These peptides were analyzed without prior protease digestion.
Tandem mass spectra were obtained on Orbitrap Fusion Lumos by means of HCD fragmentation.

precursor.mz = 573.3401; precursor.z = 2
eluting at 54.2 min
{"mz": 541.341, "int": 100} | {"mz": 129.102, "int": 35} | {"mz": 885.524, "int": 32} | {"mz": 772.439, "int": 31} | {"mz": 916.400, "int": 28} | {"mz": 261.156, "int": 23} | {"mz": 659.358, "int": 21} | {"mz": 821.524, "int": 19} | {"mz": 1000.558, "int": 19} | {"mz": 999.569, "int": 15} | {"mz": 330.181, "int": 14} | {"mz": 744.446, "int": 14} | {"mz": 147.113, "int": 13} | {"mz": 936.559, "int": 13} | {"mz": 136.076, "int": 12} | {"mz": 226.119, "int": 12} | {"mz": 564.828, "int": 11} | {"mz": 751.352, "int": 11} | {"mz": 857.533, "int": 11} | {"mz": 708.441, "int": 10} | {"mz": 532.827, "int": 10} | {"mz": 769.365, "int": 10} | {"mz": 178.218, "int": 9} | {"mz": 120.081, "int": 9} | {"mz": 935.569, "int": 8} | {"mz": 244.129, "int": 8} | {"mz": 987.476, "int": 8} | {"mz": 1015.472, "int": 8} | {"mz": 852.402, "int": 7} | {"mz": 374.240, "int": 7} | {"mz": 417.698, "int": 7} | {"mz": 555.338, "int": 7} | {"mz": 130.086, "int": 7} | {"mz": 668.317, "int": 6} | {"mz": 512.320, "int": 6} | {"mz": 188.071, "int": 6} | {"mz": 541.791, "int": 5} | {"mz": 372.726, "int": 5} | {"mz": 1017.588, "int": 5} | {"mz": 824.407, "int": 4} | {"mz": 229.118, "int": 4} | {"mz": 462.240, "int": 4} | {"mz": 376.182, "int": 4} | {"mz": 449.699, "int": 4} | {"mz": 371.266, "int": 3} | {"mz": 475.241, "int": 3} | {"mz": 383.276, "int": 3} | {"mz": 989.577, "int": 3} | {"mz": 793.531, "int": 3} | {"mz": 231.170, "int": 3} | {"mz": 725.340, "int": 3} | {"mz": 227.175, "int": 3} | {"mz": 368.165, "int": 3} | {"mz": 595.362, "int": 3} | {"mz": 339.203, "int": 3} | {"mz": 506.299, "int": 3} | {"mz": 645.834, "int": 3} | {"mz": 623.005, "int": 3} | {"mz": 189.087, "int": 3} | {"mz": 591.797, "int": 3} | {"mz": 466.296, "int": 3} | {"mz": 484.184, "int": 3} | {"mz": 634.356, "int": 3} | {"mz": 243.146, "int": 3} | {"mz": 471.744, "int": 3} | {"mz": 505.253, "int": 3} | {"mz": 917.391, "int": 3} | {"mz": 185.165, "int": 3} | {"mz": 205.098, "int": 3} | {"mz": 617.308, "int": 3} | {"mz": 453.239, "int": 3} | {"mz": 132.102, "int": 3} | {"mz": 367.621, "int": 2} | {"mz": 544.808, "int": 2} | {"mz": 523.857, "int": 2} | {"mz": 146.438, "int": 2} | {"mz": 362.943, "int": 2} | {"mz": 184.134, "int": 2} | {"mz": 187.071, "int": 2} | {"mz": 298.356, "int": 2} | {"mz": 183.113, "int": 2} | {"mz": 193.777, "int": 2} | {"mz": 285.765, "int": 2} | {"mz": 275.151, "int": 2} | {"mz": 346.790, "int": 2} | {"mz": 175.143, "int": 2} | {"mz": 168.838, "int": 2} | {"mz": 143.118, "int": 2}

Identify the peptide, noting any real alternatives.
{"RLLEM[Oxidation]ILNK": "99%"}

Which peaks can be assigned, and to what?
{"147.113": "y(1)", "261.156": "y(2)", "374.240": "y(3)", "634.356": "y(5)", "989.577": "y(8)", "383.276": "b(3)", "512.320": "b(4)", "659.358": "b(5)", "330.181": "b(5)(2+)", "772.439": "b(6)", "885.524": "b(7)", "999.569": "b(8)", "129.102": "y(1)-18", "130.086": "y(1)-17", "243.146": "y(2)-18", "244.129": "y(2)-17", "708.441": "b(6)-64", "821.524": "b(7)-64", "935.569": "b(8)-64", "744.446": "a(6)", "857.533": "a(7)", "541.341": "precursor-64(2+)", "564.828": "precursor-17(2+)"}
Looks chimeric with: YRNAYTM[Oxidation]VL [z=2] - y(1) 132.102, y(2) 231.170, b(4) 505.253, b(5) 668.317, b(6) 769.365, b(7) 916.400, b(8) 1015.472